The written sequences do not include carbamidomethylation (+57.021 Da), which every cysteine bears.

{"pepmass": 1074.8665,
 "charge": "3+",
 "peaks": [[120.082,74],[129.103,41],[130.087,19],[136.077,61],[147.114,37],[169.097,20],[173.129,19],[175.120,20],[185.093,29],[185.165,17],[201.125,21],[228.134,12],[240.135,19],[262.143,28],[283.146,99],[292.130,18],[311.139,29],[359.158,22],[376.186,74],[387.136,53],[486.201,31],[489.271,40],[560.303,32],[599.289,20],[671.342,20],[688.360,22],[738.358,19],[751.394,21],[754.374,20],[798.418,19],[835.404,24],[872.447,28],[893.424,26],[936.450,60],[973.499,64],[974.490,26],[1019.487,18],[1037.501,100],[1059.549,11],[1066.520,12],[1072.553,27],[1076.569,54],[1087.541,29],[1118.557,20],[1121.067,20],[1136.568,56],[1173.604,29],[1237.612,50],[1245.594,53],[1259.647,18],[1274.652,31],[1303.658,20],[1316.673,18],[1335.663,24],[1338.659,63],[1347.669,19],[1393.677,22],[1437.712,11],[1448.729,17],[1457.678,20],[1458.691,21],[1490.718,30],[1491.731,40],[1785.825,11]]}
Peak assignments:
  147.11 y1
  262.14 y2
  376.19 y3
  489.27 y4
  560.30 y5
  688.36 y6
  835.40 y7
  936.45 y8
  1037.50 y9
  1136.57 y10
  1237.61 y11
  1338.66 y12
  1437.71 y13
  311.14 b2
  1245.59 b10
  1457.68 b12
  1785.83 b16
  893.42 b16++
  129.10 y1-H2O
  130.09 y1-NH3
  359.16 y3-NH3
  671.34 y6-NH3
  872.45 y8-CH4SO
  973.50 y9-CH4SO
  1019.49 y9-H2O
  1118.56 y10-H2O
  1491.73 y14-NH3
  283.15 a2
  173.13 int. VT-CO
  201.13 int. VT
  228.13 int. IN
  292.13 int. YQ
  120.08 imm(F)
  136.08 imm(Y)
  1458.69 b12 isotope
Top candidate: FYQDSSFLTRPDVTGAVTTVTTM[+15.9949]QAINDK, probability 99%
Modified residues: oxidation on M23
Chemical formula: C140H220N36O49S
Precursor mass error: +7.0 ppm
Cleavages seen: 16 of 28
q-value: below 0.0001
Order not fixed by the main ion series: F1-Y2, Q3-R10, P11-D12, V13-A16

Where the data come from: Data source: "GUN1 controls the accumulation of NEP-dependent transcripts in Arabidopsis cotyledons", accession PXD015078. Source organism: Arabidopsis thaliana. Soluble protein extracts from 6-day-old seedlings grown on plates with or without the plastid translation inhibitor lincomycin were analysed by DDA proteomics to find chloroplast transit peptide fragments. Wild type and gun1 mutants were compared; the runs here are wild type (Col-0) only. Sample conditions: strain: Col-0; genotype: wild type; material: seedlings (cotyledons); treatment: lincomycin; time: 6 days after sowing; extract: soluble protein fraction. Protein digestion was performed with trypsin. Measurements were performed with Q Exactive as the instrument.